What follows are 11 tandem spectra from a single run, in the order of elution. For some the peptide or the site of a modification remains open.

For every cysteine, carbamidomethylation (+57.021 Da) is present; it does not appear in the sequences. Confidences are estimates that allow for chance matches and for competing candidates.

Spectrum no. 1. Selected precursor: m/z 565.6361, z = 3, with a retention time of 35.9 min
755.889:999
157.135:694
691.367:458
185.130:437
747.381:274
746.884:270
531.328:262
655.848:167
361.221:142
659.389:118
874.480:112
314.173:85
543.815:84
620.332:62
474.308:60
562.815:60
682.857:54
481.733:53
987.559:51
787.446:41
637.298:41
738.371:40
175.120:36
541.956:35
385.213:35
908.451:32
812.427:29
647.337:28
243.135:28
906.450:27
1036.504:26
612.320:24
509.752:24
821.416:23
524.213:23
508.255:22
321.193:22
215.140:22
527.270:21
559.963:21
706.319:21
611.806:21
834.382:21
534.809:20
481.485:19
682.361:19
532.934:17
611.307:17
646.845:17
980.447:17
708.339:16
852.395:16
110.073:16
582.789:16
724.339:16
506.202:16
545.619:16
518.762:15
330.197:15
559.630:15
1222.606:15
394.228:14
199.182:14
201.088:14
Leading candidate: ALEAADHLSQQGISVR
Probability: 99%
Marked peaks: 110.073 = imm H | 157.135 = a2 | 175.120 = y1 | 185.130 = b2 | 201.088 = int. EA | 215.140 = int. LE-28 | 243.135 = int. LE | 314.173 = b3 | 321.193 = y6-18^2 | 330.197 = y6^2 | 361.221 = y3 | 385.213 = b4 | 394.228 = y7^2 | 474.308 = y4 | 509.752 = b10-18^2 | 518.762 = b10^2 | 531.328 = y5 | 541.956 = y15^3 | 559.630 = precursor-18^3 | 559.963 = precursor-17^3 | 562.815 = y10^2 | 582.789 = b11^2 | 611.307 = b12^2 | 611.806 = b12^2 13C | 620.332 = y11^2 | 646.845 = y12-18^2 | 647.337 = y12-17^2 | 655.848 = y12^2 | 659.389 = y6 | 682.361 = y13-18^2 | 682.857 = y13-17^2 | 691.367 = y13^2 | 708.339 = b7 | 746.884 = y14-18^2 | 747.381 = y14-17^2 | 755.889 = y14^2 | 787.446 = y7 | 812.427 = y15^2 | 821.416 = b8 | 874.480 = y8 | 908.451 = b9 | 987.559 = y9 | 1036.504 = b10

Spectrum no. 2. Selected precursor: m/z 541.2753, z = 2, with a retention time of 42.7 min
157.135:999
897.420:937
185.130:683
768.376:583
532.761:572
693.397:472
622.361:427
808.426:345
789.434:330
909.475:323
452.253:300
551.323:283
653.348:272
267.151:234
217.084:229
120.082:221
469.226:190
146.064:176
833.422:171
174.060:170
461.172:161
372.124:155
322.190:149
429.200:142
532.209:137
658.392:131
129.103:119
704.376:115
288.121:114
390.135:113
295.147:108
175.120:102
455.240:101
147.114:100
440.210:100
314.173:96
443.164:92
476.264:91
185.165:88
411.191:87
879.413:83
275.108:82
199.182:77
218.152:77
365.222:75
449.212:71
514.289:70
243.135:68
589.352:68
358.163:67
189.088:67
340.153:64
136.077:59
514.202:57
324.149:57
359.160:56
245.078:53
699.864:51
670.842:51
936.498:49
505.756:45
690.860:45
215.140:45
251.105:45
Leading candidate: ALEDLAM[+15.9949]FR
Probability: 80%
Alternatives: ALEDIAM[+15.9949]FR (15%)
The sequence fits with Ile and with Leu.
Marked peaks (first sequence): 120.082 = imm F | 157.135 = a2 | 175.120 = y1 | 185.130 = b2 | 215.140 = int. LE-28 | 217.084 = int. ED-28 | 243.135 = int. LE | 245.078 = int. ED | 314.173 = b3 | 322.190 = y2 | 340.153 = int. LED-18 | 358.163 = int. LED | 411.191 = b4-18 | 429.200 = b4 | 440.210 = y7-18^2 | 449.212 = y7^2 | 469.226 = y3 | 476.264 = y4-64 | 505.756 = y8^2 | 532.761 = precursor-17^2 | 589.352 = y5-64 | 653.348 = y5 | 704.376 = y6-64 | 768.376 = y6 | 833.422 = y7-64 | 879.413 = y7-18 | 897.420 = y7

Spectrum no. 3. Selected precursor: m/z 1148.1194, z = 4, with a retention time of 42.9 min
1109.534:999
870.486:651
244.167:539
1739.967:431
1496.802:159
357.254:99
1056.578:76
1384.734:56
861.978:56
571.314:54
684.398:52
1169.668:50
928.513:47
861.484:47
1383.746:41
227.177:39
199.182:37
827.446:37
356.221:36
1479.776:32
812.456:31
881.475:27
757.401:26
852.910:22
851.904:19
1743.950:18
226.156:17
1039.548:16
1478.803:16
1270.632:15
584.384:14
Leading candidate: [+42.0106]-IPNIEDAENWHGKPVPKERADAIVKLIESQIQTNENLIPK
Probability: 90%
Marked peaks: 199.182 = int. LI-28 | 226.156 = y2-18 | 227.177 = int. LI | 244.167 = y2 | 356.221 = int. LIE | 357.254 = y3 | 584.384 = y5 | 757.401 = y13^2 | 861.484 = y15-18^2 | 861.978 = y15-17^2 | 870.486 = y15^2 | 928.513 = y8 | 1039.548 = y9-17 | 1056.578 = y9 | 1169.668 = y10 | 1384.734 = y12 | 1478.803 = y39^3 | 1739.967 = y15

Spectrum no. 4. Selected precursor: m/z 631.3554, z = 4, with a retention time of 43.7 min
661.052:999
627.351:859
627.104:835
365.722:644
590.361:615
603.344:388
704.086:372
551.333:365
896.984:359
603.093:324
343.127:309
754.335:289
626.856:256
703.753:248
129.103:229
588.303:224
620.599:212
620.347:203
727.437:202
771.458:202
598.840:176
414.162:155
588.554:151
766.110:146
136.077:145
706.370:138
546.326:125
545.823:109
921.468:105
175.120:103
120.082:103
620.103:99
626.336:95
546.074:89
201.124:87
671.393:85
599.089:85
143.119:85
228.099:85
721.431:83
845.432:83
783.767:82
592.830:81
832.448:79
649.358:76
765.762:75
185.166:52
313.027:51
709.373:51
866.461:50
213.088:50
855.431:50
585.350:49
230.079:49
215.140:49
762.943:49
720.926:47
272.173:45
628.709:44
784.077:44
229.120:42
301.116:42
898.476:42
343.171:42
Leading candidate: [+42.0106]-ANDAKPDVKTVQVLRDTANRLR
Probability: 99%
Marked peaks: 175.120 = y1 | 201.124 = int. TV | 213.088 = int. PD | 228.099 = b2 | 230.079 = int. ND | 301.116 = int. NDA | 343.127 = b3 | 365.722 = y6^2 | 414.162 = b4 | 545.823 = y19^4 | 546.074 = y19^4 13C | 546.326 = y19^4 13C2 | 590.361 = y15^3 | 598.840 = y10-17^2 | 603.093 = y21^4 | 603.344 = y21^4 13C | 626.856 = precursor-18^4 | 627.104 = precursor-17^4 | 627.351 = precursor-17^4 13C | 628.709 = y16^3 | 661.052 = y17^3 | 671.393 = y11^2 | 703.753 = y18^3 | 704.086 = y18^3 13C | 720.926 = y12^2 | 727.437 = y19^3 | 754.335 = b7 | 762.943 = y13-17^2 | 765.762 = y20^3 | 771.458 = y13^2 | 896.984 = b16^2

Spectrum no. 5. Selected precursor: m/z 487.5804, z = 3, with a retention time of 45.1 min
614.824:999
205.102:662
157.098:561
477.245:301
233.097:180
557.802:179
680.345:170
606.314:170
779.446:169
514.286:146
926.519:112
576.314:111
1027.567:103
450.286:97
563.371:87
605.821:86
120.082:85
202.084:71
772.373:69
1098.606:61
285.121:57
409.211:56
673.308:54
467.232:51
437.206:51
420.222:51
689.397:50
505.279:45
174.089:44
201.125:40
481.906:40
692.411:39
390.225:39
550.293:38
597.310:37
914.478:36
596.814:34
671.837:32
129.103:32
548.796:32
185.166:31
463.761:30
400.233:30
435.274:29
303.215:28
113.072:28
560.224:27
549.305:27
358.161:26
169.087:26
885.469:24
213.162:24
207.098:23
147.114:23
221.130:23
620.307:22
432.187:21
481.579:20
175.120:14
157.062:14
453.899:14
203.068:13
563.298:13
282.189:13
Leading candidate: TMNSTFSEIFRK
Probability: 99%
Marked peaks: 120.082 = imm F | 129.103 = y1-18 | 147.114 = y1 | 174.089 = int. NS-28 | 202.084 = int. NS | 205.102 = a2 | 233.097 = b2 | 282.189 = y4^2 | 303.215 = y2 | 390.225 = y6^2 | 450.286 = y3 | 453.899 = y11^3 | 463.761 = y7^2 | 481.579 = precursor-18^3 | 481.906 = precursor-17^3 | 505.279 = y8-18^2 | 514.286 = y8^2 | 548.796 = y9-18^2 | 557.802 = y9^2 | 563.371 = y4 | 605.821 = y10-18^2 | 606.314 = y10-17^2 | 614.824 = y10^2 | 671.837 = y11-17^2 | 680.345 = y11^2 | 692.411 = y5 | 779.446 = y6 | 926.519 = y7 | 1027.567 = y8

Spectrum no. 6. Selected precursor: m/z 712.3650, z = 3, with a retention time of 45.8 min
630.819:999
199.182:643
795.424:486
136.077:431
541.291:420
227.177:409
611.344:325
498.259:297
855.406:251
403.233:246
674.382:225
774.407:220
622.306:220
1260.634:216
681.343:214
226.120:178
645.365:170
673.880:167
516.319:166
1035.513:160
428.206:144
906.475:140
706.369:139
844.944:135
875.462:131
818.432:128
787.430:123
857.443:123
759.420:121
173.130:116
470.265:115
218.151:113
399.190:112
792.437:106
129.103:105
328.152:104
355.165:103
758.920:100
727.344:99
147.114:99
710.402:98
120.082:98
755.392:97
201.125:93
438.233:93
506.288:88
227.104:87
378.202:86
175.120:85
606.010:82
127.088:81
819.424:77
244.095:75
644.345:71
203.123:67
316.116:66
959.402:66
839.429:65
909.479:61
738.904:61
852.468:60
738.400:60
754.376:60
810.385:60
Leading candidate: PETAVIYTPQENFEIGQAK
Probability: 99%
Marked peaks: 120.082 = imm F | 129.103 = y1-18 | 136.077 = imm Y | 147.114 = y1 | 201.125 = y2-17 | 218.151 = y2 | 226.120 = int. PQ | 227.104 = b2 | 244.095 = int. EN | 328.152 = b3 | 355.165 = int. PQE | 378.202 = int. IYT | 399.190 = b4 | 403.233 = y4 | 470.265 = a5 | 498.259 = b5 | 516.319 = y5 | 611.344 = b6 | 622.306 = y11-17^2 | 630.819 = y11^2 | 645.365 = y6 | 681.343 = y12^2 | 774.407 = b7 | 792.437 = y7 | 819.424 = y14^2 | 857.443 = b8-18 | 875.462 = b8 | 906.475 = y8 | 1035.513 = y9 | 1260.634 = y11

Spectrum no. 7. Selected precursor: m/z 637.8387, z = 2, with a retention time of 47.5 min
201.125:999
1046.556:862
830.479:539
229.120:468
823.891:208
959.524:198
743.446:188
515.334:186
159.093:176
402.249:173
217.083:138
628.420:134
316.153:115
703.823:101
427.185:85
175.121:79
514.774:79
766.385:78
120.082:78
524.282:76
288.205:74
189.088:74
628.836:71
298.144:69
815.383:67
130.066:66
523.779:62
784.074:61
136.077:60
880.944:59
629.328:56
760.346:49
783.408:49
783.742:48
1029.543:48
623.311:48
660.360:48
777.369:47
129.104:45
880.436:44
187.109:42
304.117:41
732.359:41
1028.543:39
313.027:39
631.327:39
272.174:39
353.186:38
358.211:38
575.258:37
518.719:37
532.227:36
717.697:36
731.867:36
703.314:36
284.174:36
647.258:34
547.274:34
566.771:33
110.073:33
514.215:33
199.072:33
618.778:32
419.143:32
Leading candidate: DISESDLLNLR
Probability: 99%
Marked peaks: 175.121 = y1 | 189.088 = int. SE-28 | 199.072 = int. SE-18 | 201.125 = a2 | 217.083 = int. SE | 229.120 = b2 | 288.205 = y2 | 298.144 = b3-18 | 304.117 = int. SES | 316.153 = b3 | 402.249 = y3 | 419.143 = int. SESD | 427.185 = b4-18 | 514.215 = b5-18 | 514.774 = y9-18^2 | 515.334 = y4 | 523.779 = y9^2 | 524.282 = y9^2 13C | 532.227 = b5 | 628.420 = y5 | 628.836 = precursor-18^2 | 629.328 = precursor-17^2 | 647.258 = b6 | 743.446 = y6 | 760.346 = b7 | 830.479 = y7 | 959.524 = y8 | 1028.543 = y9-18 | 1029.543 = y9-18 13C | 1046.556 = y9

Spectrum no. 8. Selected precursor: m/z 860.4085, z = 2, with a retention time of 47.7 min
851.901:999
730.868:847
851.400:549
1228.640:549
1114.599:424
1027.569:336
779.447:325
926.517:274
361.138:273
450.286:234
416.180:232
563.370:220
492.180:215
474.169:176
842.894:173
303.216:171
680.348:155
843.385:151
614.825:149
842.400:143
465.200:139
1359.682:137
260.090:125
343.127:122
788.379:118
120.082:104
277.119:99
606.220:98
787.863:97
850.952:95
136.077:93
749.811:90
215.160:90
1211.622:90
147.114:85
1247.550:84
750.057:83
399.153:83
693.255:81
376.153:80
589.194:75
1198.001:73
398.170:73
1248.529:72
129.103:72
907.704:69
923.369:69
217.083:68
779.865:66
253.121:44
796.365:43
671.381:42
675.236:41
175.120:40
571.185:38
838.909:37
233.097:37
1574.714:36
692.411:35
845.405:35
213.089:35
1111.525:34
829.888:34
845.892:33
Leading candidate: SGDTMNSTFSEIFRK
Probability: 99%
Marked peaks: 120.082 = imm F | 129.103 = y1-18 | 147.114 = y1 | 217.083 = int. DT | 233.097 = int. TM | 260.090 = b3 | 303.216 = y2 | 343.127 = b4-18 | 361.138 = b4 | 450.286 = y3 | 465.200 = int. TFSE | 474.169 = b5-18 | 492.180 = b5 | 563.370 = y4 | 589.194 = b6-17 | 606.220 = b6 | 614.825 = y10^2 | 680.348 = y11^2 | 692.411 = y5 | 693.255 = b7 | 730.868 = y12^2 | 779.447 = y6 | 779.865 = y13-17^2 | 788.379 = y13^2 | 851.400 = precursor-18^2 | 851.901 = precursor-17^2 | 923.369 = b9-18 | 926.517 = y7 | 1027.569 = y8 | 1114.599 = y9 | 1211.622 = y10-17 | 1228.640 = y10 | 1359.682 = y11

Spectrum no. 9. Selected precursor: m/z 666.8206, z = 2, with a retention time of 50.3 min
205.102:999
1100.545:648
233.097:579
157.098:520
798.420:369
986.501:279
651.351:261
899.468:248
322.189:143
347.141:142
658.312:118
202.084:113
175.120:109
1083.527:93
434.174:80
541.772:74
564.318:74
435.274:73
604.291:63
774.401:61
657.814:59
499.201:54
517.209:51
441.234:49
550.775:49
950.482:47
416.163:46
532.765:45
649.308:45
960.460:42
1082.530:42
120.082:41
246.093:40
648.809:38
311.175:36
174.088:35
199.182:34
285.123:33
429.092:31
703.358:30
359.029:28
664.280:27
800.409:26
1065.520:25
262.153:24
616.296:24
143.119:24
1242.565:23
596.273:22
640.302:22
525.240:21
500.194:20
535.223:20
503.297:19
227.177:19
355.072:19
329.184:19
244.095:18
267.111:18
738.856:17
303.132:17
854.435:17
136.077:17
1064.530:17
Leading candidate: TMNSTFSEIFR
Probability: 99%
Marked peaks: 120.082 = imm F | 174.088 = int. NS-28 | 175.120 = y1 | 202.084 = int. NS | 205.102 = a2 | 233.097 = b2 | 246.093 = int. MN | 285.123 = int. NST-18 | 303.132 = int. NST | 322.189 = y2 | 347.141 = b3 | 416.163 = b4-18 | 434.174 = b4 | 435.274 = y3 | 441.234 = y7-18^2 | 517.209 = b5-18 | 535.223 = b5 | 541.772 = y9-18^2 | 550.775 = y9^2 | 564.318 = y4 | 616.296 = y10^2 | 651.351 = y5 | 657.814 = precursor-18^2 | 658.312 = precursor-17^2 | 664.280 = b6-18 | 798.420 = y6 | 899.468 = y7 | 986.501 = y8 | 1082.530 = y9-18 | 1083.527 = y9-17 | 1100.545 = y9

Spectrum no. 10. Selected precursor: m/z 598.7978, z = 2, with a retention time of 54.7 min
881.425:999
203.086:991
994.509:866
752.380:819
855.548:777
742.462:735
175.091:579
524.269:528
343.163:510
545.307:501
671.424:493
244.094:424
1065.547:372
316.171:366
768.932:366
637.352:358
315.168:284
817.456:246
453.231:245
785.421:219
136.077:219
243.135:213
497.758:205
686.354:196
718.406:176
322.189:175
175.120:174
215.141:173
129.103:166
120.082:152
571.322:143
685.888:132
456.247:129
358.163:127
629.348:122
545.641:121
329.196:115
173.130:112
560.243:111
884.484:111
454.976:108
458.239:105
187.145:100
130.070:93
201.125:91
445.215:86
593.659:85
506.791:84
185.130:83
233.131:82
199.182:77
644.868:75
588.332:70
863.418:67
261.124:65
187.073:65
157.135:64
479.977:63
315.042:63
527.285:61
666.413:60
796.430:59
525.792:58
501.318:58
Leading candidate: MALEDLAMFR
Probability: 80%
Alternatives: MALEDIAMFR (15%)
The sequence fits with Ile and with Leu.
Marked peaks (first sequence): 120.082 = imm F | 157.135 = int. AL-28 | 175.091 = a2 | 175.120 = y1 | 185.130 = int. AL | 203.086 = b2 | 215.141 = int. LE-28 | 243.135 = int. LE | 316.171 = b3 | 322.189 = y2 | 358.163 = int. LED | 445.215 = b4 | 453.231 = y3 | 497.758 = y8^2 | 524.269 = y4 | 560.243 = b5 | 637.352 = y5 | 752.380 = y6 | 863.418 = y7-18 | 881.425 = y7 | 994.509 = y8 | 1065.547 = y9

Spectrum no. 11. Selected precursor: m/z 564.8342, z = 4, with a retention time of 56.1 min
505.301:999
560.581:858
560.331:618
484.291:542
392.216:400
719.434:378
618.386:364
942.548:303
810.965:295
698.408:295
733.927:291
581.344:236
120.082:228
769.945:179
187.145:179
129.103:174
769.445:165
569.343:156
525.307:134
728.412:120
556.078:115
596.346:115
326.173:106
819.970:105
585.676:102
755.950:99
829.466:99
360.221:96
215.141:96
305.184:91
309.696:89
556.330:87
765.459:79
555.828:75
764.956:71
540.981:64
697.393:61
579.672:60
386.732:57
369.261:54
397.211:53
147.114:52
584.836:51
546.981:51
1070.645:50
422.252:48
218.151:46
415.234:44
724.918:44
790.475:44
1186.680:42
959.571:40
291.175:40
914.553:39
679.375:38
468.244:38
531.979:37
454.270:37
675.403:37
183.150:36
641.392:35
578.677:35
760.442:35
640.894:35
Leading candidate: RVIDPFTIKPLDAATIISSAK
Probability: 99%
Marked peaks: 120.082 = imm F | 129.103 = y1-18 | 147.114 = y1 | 187.145 = int. TI-28 | 215.141 = int. TI | 218.151 = y2 | 291.175 = b5^2 | 305.184 = y3 | 309.696 = y6^2 | 326.173 = int. IDP | 360.221 = y7^2 | 369.261 = b3 | 386.732 = y8-18^2 | 392.216 = y4 | 397.211 = int. PLDA | 415.234 = b7^2 | 422.252 = y9-18^2 | 454.270 = int. KPLD | 484.291 = b4 | 505.301 = y5 | 546.981 = b15^3 | 560.331 = precursor-18^4 | 560.581 = precursor-17^4 | 581.344 = b5 | 584.836 = y12-18^2 | 618.386 = y6 | 640.894 = b11^2 | 641.392 = b11^2 13C | 698.408 = b12^2 | 719.434 = y7 | 724.918 = b13-18^2 | 728.412 = b6 | 733.927 = b13^2 | 755.950 = y15-18^2 | 760.442 = b14-18^2 | 764.956 = y15^2 | 765.459 = y15^2 13C | 769.445 = b14^2 | 769.945 = b14^2 13C | 790.475 = y8 | 810.965 = b15-18^2 | 819.970 = b15^2 | 829.466 = b7 | 914.553 = a8 | 942.548 = b8 | 1070.645 = b9 | 1186.680 = y12

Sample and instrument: The sample was prepared from Homo sapiens. The method of fragmentation was HCD.